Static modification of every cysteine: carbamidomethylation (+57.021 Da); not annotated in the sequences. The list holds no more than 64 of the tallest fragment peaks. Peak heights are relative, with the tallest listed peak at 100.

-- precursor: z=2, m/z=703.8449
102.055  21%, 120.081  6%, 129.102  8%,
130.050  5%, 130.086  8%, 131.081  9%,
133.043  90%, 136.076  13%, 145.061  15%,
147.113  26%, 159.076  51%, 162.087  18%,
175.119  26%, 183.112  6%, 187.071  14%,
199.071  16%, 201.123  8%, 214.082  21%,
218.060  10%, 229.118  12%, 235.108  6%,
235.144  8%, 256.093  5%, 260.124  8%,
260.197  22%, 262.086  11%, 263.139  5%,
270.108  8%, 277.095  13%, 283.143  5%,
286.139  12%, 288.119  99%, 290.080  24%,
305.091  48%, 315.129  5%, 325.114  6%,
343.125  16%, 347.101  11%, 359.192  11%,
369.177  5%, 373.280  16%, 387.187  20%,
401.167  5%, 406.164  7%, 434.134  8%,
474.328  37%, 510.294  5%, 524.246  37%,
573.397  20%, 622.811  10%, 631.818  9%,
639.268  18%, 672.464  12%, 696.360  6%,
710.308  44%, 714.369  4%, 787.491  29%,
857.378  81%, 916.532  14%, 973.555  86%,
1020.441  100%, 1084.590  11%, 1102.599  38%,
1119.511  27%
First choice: SGCEGEDVVTLLK (0.99)
Theoretical neutral mass: 1405.6759 Da
Matched intensity: 41%
Protein match: Hexokinase-2 (HK2, P52789)
Neutral mass: 1405.675 Da
Stretches of unproven order: S1-G2
Marked peaks:
| m/z | ion |
|---|---|
| 102.055 | E immonium |
| 129.102 | y1-H2O |
| 130.086 | y1-NH3 |
| 133.043 | C(cam) immonium |
| 145.061 | b2 |
| 147.113 | y1 |
| 260.197 | y2 |
| 277.095 | a3 |
| 305.091 | b3 |
| 347.101 | int GCE |
| 373.280 | y3 |
| 401.167 | int GEDV |
| 434.134 | b4 |
| 474.328 | y4 |
| 573.397 | y5 |
| 622.811 | y11-H2O^2+ |
| 631.818 | y11^2+ |
| 672.464 | y6 |
| 787.491 | y7 |
| 916.532 | y8 |
| 973.555 | y9 |
| 1084.590 | y10-H2O |
| 1102.599 | y10 |
Likely also present: TGEVYFADSFDR (2+, m/z 703.82): b2 159.076, y1 175.119, b3 288.119, b4 387.187, y4 524.246, y5 639.268, y6 710.308, y7 857.378, y8 1020.441, y9 1119.511

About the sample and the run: Derived from Homo sapiens. Fragmentation | HCD.